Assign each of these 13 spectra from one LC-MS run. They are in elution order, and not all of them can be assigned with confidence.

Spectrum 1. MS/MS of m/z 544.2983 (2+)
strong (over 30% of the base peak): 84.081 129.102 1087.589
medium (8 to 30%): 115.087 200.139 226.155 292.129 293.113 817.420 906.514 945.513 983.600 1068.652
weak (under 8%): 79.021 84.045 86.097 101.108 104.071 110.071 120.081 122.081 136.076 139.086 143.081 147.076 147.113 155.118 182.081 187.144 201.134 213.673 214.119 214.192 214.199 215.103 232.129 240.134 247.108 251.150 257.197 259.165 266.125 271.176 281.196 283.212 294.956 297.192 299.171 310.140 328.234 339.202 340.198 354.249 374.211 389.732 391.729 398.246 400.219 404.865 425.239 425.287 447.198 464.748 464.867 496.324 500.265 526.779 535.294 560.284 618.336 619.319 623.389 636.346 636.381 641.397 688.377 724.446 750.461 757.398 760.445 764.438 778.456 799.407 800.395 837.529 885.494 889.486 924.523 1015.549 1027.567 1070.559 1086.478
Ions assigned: 84.045 -> immonium E-18, 84.081 -> immonium K-17, 86.097 -> immonium L/I, 101.108 -> a1, 110.071 -> immonium H, 136.076 -> immonium Y, 182.081 -> y1, 200.139 -> b2, 271.176 -> b3, 292.129 -> y2-18, 293.113 -> y2-17, 310.140 -> y2, 389.732 -> b7^2+, 447.198 -> y3, 535.294 -> parent-18^2+, 560.284 -> y4, 623.389 -> b6-18, 641.397 -> b6, 750.461 -> a7, 760.445 -> b7-18, 778.456 -> b7, 799.407 -> y6-18, 800.395 -> y6-17, 817.420 -> y6, 889.486 -> b8-17, 906.514 -> b8, 1087.589 -> parent
Candidate peptides:
#1 KAAKELHQY | 75%

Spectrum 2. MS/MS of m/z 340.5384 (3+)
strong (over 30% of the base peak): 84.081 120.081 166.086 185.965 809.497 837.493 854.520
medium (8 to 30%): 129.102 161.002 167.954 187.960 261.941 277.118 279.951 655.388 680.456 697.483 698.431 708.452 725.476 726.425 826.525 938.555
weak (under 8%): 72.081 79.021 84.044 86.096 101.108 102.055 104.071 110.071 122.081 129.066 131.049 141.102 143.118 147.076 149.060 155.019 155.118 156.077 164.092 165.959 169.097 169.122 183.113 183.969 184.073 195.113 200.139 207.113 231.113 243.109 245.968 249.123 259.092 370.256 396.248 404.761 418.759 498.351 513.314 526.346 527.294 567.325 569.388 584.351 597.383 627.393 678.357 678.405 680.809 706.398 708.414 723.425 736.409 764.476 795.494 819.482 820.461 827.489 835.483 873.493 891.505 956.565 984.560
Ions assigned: 84.044 -> immonium E-18, 84.081 -> immonium K-17, 86.096 -> immonium L/I, 101.108 -> a1, 102.055 -> immonium E, 120.081 -> immonium F, 166.086 -> y1, 183.113 -> b2-17, 200.139 -> b2, 277.118 -> y2-18, 418.759 -> b8-18^2+, 697.483 -> a7, 708.452 -> b7-17, 725.476 -> b7, 820.461 -> y7, 826.525 -> a8, 837.493 -> b8-17, 854.520 -> b8, 873.493 -> y8-18, 891.505 -> y8
Candidate peptides:
#1 KAKARGLEF | 99%

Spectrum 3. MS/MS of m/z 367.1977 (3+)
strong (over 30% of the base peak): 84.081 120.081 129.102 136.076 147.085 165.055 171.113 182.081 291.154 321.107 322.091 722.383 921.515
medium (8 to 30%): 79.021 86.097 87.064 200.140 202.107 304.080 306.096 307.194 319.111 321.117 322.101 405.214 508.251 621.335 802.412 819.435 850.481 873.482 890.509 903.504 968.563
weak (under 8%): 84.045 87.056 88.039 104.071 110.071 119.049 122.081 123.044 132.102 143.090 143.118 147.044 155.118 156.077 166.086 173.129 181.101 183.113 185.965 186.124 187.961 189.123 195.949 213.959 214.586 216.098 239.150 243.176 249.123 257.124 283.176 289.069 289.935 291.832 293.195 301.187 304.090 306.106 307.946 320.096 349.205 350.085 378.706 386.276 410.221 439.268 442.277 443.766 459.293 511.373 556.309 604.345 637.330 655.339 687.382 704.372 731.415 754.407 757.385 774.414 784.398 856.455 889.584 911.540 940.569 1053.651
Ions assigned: 84.045 -> immonium E-18, 84.081 -> immonium K-17, 87.056 -> immonium N, 120.081 -> immonium F, 136.076 -> immonium Y, 182.081 -> y1, 183.113 -> b2-17, 200.140 -> b2, 405.214 -> internal KEF, 410.221 -> b7^2+, 439.268 -> b4-18, 604.345 -> b5, 687.382 -> b6-18, 802.412 -> b7-17, 819.435 -> b7
Candidate peptides:
#1 KAKEFTNVY | 98%

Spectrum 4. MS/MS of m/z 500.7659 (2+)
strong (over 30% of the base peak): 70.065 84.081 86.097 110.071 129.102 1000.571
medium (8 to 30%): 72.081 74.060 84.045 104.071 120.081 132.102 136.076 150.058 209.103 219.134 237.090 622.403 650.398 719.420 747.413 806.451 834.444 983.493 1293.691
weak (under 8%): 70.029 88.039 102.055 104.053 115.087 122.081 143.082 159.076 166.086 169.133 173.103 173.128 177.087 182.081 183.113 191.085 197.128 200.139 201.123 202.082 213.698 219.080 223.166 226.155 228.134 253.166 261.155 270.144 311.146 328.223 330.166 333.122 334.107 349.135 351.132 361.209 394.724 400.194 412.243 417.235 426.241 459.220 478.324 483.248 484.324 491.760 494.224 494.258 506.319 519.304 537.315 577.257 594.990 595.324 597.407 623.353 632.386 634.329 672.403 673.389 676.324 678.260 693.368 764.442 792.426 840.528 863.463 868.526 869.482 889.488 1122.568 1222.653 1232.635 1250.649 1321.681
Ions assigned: 84.081 -> immonium K-17, 86.097 -> immonium L/I, 104.053 -> immonium M, 110.071 -> immonium H, 150.058 -> y1, 209.103 -> b2, 219.080 -> y2-18, 237.090 -> y2, 333.122 -> y3-18, 334.107 -> y3-17, 351.132 -> y3, 417.235 -> b8-18^2+, 426.241 -> b8^2+, 491.760 -> parent-18^2+, 519.304 -> b5-18, 537.315 -> b5, 622.403 -> a6, 632.386 -> b6-18, 650.398 -> b6, 747.413 -> b7-17, 764.442 -> b7, 792.426 -> y7, 834.444 -> b8-17, 863.463 -> y8
Candidate peptides:
#1 HAKSILNSM | 99%

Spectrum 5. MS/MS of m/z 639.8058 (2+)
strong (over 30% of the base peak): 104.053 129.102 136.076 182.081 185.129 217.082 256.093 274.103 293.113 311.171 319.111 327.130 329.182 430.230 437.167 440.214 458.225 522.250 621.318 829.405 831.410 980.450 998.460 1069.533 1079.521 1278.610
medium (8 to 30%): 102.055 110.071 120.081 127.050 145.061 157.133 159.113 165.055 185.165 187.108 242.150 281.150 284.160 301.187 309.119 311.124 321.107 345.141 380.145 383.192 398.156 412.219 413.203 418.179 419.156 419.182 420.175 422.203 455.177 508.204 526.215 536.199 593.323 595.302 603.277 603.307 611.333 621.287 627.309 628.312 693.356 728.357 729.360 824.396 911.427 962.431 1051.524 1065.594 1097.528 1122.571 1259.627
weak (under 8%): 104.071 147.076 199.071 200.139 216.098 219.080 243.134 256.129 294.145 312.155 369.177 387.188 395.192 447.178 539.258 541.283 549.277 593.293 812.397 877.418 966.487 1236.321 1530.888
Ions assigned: 104.053 -> immonium M, 136.076 -> immonium Y, 182.081 -> y1, 200.139 -> b2, 281.150 -> y2, 693.356 -> b6, 824.396 -> b7, 911.427 -> b8, 980.450 -> b9-18, 998.460 -> b9, 1069.533 -> a10, 1079.521 -> b10-18, 1097.528 -> b10, 1278.610 -> parent
Candidate peptides:
#1 KAKYSDMSSVY | 99%

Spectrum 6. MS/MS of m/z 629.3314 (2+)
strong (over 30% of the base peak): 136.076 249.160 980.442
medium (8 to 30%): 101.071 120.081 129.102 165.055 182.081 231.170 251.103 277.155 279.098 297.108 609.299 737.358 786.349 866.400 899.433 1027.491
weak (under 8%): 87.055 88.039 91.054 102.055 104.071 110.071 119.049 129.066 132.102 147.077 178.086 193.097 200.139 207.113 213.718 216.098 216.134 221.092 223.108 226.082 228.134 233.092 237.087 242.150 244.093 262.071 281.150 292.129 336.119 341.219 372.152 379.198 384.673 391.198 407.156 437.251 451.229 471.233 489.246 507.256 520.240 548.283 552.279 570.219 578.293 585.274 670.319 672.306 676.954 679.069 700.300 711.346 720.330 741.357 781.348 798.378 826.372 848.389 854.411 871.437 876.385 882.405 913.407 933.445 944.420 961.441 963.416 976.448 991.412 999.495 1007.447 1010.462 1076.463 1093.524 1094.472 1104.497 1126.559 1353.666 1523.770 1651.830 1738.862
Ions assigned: 87.055 -> immonium N, 101.071 -> immonium Q, 102.055 -> immonium E, 132.102 -> y1, 231.170 -> y2, 341.219 -> y3-18, 384.673 -> b7-18^2+, 471.233 -> b4, 585.274 -> b5, 672.306 -> b6, 786.349 -> b7, 871.437 -> a8, 882.405 -> b8-17, 899.433 -> b8, 999.495 -> a9, 1010.462 -> b9-17, 1027.491 -> b9, 1126.559 -> b10
Candidate peptides:
#1 RANENSNIQVL | 99%
Probable second peptide in the scan: YLNEQGDRVY, charge 2, m/z 628.80; its peaks: 182.081 -> y1, 277.155 -> b2, 281.150 -> y2, 391.198 -> b3, 437.251 -> y3, 520.240 -> b4, 552.279 -> y4, 609.299 -> y5, 737.358 -> y6, 866.400 -> y7, 976.448 -> b8, 980.442 -> y8, 1093.524 -> y9

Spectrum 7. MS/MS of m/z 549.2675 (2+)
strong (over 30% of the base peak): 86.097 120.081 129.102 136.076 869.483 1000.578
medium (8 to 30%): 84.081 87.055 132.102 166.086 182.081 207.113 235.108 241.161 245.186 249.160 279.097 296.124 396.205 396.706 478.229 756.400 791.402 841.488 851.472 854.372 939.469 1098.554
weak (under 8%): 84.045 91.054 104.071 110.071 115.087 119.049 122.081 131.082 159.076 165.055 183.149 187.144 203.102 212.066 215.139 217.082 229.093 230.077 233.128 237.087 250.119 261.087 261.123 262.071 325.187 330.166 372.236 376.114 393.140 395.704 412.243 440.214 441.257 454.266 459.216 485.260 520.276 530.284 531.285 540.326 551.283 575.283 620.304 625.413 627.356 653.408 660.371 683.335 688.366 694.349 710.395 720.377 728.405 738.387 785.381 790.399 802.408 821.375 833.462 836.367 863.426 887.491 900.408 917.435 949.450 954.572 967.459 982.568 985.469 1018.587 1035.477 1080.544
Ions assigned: 84.081 -> immonium K-17, 86.097 -> immonium L/I, 87.055 -> immonium N, 136.076 -> immonium Y, 182.081 -> y1, 207.113 -> a2, 235.108 -> b2, 279.097 -> y2-17, 296.124 -> y2, 325.187 -> internal PLN, 393.140 -> y3-17, 440.214 -> internal DPLN, 454.266 -> internal KDPL, 478.229 -> b4, 575.283 -> b5, 620.304 -> y5, 660.371 -> a6, 688.366 -> b6, 785.381 -> b7-17, 802.408 -> b7, 863.426 -> y7, 917.435 -> y8-17
Candidate peptides:
#1 YAKDPLNNY | 99%

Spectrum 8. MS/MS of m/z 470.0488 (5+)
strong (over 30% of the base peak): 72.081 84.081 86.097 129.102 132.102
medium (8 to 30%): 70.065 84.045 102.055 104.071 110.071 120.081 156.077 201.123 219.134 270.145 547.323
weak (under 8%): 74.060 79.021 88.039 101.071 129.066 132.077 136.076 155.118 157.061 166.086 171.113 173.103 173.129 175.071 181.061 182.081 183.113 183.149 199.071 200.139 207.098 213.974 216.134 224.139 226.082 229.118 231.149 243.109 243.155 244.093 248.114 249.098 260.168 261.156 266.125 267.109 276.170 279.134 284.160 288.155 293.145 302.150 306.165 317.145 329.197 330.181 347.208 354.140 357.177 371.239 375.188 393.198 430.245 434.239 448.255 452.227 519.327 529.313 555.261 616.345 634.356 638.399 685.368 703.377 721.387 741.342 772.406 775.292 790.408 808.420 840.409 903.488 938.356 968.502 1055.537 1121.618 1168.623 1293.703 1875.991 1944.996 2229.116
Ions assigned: 72.081 -> immonium V, 84.045 -> immonium E-18, 84.081 -> immonium K-17, 86.097 -> immonium L/I, 88.039 -> immonium D, 101.071 -> immonium Q, 102.055 -> immonium E, 110.071 -> immonium H, 120.081 -> immonium F, 156.077 -> y1, 201.123 -> a2, 216.134 -> internal SK, 226.082 -> internal EN-18, 229.118 -> b2, 243.109 -> internal NQ, 244.093 -> internal EN, 266.125 -> y2-18, 267.109 -> y2-17, 276.170 -> internal FK, 555.261 -> y4, 741.342 -> y5, 840.409 -> y6, 968.502 -> y7, 1055.537 -> y8, 1168.623 -> y9, 1875.991 -> y14, 2229.116 -> y17-18
Candidate peptides:
#1 VENQFREFKLSKVWRDQH | 99%

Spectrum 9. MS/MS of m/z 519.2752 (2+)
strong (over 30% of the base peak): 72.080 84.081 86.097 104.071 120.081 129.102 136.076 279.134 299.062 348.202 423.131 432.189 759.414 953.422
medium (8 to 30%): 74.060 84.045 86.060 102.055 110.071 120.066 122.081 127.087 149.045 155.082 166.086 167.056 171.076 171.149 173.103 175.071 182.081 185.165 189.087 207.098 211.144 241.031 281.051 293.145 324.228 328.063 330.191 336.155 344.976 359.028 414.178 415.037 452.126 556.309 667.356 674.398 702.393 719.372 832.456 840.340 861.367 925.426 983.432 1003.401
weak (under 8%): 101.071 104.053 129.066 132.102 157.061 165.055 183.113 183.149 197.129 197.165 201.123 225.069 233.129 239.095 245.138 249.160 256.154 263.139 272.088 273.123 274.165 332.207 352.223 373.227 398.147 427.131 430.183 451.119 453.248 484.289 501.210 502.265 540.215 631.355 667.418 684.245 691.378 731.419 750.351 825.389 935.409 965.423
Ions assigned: 72.080 -> immonium V, 86.097 -> immonium L/I, 120.081 -> immonium F, 136.076 -> immonium Y, 182.081 -> y1, 185.165 -> a2, 279.134 -> y2, 336.155 -> y3, 484.289 -> b4, 631.355 -> b5, 674.398 -> a6, 702.393 -> b6, 731.419 -> a7, 759.414 -> b7, 825.389 -> y7
Candidate peptides:
#1 VIRDFAGPY | 99%

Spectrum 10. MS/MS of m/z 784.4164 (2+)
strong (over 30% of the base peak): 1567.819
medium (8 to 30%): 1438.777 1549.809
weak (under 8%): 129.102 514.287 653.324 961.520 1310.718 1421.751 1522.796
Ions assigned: 961.520 -> y8-17, 1421.751 -> b12, 1438.777 -> y12, 1567.819 -> parent
Candidate peptides:
#1 EPLSYTRFSLARQ | 60%

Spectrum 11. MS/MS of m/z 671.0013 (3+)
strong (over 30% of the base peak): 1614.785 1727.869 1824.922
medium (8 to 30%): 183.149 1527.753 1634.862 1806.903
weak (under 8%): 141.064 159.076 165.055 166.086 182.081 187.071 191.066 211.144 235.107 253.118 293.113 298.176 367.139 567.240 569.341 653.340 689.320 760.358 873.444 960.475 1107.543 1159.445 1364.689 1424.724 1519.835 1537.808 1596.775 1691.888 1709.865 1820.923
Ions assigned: 159.076 -> a2, 183.149 -> internal PL-28, 187.071 -> b2, 191.066 -> y2, 211.144 -> internal PL, 235.107 -> internal FS, 298.176 -> internal PLS, 689.320 -> y6, 760.358 -> y7, 873.444 -> y8, 960.475 -> y9, 1107.543 -> y10, 1364.689 -> y12, 1527.753 -> y13, 1596.775 -> y14-18, 1614.785 -> y14, 1709.865 -> y15-18, 1727.869 -> y15, 1806.903 -> y16-18, 1820.923 -> b16, 1824.922 -> y16
Candidate peptides:
#1 GEPLSYTRFSLARQVDGD | 99%

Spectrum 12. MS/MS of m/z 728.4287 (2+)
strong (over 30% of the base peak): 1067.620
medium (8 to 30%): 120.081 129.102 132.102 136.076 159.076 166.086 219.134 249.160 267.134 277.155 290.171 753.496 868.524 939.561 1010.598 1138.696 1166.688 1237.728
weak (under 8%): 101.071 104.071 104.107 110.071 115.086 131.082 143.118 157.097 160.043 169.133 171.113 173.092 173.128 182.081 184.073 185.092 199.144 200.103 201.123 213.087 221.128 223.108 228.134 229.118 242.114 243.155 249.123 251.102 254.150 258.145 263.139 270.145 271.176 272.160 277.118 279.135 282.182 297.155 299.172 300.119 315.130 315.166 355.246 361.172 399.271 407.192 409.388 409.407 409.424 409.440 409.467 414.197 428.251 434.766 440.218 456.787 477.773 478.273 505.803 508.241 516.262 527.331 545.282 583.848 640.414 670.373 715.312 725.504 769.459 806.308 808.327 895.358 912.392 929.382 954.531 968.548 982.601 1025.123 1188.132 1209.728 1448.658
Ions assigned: 129.102 -> internal GV-28, 131.082 -> internal AS-28, 132.102 -> y1, 143.118 -> internal VA-28, 157.097 -> internal GV, 159.076 -> internal AS, 171.113 -> internal VA, 173.092 -> internal TA, 199.144 -> b2, 200.103 -> internal AAG, 201.123 -> y2-18, 219.134 -> y2, 228.134 -> internal AGV, 229.118 -> internal LD, 258.145 -> internal VAS, 272.160 -> y3-18, 290.171 -> y3, 299.172 -> internal AAGV, 315.130 -> internal DAAG, 315.166 -> internal GVAS, 355.246 -> b3, 428.251 -> y5-18, 434.766 -> b8^2+, 505.803 -> b10^2+, 527.331 -> b5, 583.848 -> b12^2+, 640.414 -> b6, 725.504 -> a7, 753.496 -> b7, 868.524 -> b8, 939.561 -> b9, 982.601 -> a10, 1010.598 -> b10, 1067.620 -> b11, 1138.696 -> a12, 1166.688 -> b12, 1209.728 -> a13, 1237.728 -> b13
Candidate peptides:
#1 VVRTALLDAAGVASL | 99%

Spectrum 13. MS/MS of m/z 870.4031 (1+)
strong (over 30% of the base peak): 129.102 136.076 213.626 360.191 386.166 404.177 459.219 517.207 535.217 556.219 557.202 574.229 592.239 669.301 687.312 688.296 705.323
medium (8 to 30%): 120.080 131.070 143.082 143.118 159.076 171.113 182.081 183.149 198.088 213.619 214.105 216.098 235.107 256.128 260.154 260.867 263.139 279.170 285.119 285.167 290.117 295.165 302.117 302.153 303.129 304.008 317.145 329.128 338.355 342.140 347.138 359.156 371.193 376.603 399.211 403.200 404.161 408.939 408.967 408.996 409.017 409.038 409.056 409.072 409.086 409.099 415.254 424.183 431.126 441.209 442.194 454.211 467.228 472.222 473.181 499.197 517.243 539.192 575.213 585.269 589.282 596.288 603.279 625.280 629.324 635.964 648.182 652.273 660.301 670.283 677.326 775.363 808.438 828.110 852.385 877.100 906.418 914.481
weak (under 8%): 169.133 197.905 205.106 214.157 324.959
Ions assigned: 120.080 -> immonium F, 279.170 -> y2, 290.117 -> internal TMG, 302.153 -> internal MGL, 303.129 -> b3, 317.145 -> internal TNT, 329.128 -> internal NTM-18, 347.138 -> internal NTM, 386.166 -> b4-18, 403.200 -> internal TMGL, 404.161 -> internal NTMG, 404.177 -> b4, 467.228 -> y4, 517.207 -> b5-18, 535.217 -> b5, 574.229 -> b6-18, 575.213 -> b6-17, 592.239 -> b6, 677.326 -> a7, 687.312 -> b7-18, 688.296 -> b7-17, 705.323 -> b7, 852.385 -> parent-18
Candidate peptides:
#1 STNTMGLF | 98%

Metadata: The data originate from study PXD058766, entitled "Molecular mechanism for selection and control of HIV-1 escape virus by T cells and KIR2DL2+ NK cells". Species in the dataset: Homo sapiens and Human immunodeficiency virus 1. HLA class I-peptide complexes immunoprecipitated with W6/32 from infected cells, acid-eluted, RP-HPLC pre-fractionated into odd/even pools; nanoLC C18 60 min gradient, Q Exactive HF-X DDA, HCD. Conditions of this sample: strain: CD4.221-C*12:02; material: B lymphoblastoid cells; treatment: HIV-1 NL4-3 PolV472A infection; genotype: virus Pol V472A mutant; time: 3 days post infection; extract: HLA class I peptides (W6/32 immunoprecipitation); fraction: odd fraction pool. No enzymatic digestion preceded the measurement of these peptides.